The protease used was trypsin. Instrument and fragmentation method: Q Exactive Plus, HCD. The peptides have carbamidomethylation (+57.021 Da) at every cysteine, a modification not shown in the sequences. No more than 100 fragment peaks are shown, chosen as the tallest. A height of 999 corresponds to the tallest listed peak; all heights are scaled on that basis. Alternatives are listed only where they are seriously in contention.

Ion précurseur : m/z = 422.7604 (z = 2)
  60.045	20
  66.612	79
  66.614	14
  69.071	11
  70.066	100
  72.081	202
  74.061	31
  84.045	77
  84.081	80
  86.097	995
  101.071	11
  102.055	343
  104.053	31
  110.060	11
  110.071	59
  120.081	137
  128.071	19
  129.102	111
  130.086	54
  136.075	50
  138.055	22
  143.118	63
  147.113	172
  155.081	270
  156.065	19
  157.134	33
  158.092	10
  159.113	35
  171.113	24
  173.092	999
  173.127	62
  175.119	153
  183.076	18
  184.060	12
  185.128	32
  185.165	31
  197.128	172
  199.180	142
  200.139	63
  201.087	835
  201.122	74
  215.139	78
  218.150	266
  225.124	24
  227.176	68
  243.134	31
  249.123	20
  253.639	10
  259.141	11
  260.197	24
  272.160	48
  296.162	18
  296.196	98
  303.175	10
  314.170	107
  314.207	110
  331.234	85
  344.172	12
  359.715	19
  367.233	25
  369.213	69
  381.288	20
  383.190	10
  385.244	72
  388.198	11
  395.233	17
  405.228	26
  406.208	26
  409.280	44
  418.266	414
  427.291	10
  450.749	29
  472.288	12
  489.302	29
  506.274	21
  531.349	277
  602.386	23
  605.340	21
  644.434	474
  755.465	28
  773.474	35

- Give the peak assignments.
  imm(S) = 60.045 | imm(E-H2O) = 84.045 | imm(K-NH3) = 84.081 | imm(L/I) = 86.097 | imm(E) = 102.055 | y1-H2O = 129.102 | y1-NH3 = 130.086 | y1 = 147.113 | int IA-CO = 157.134 | a2 = 173.092 | b2-H2O = 183.076 | int IA = 185.128 | int LI-CO = 199.180 | y2-H2O = 200.139 | b2 = 201.087 | y2-NH3 = 201.122 | int EL-CO = 215.139 | y2 = 218.150 | int EL-H2O = 225.124 | int LI = 227.176 | int EL = 243.134 | int SIA = 272.160 | b3-H2O = 296.162 | b3 = 314.170 | y3-NH3 = 314.207 | y3 = 331.234 | int ISIA = 385.244 | y4 = 418.266 | int LISI = 427.291 | y5 = 531.349 | y6 = 644.434 | y7-H2O = 755.465 | y7 = 773.474

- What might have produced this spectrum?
  AELISIAK (very strong, 99%)

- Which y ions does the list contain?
  y1, y2, y3, y4, y5, y6 and y7.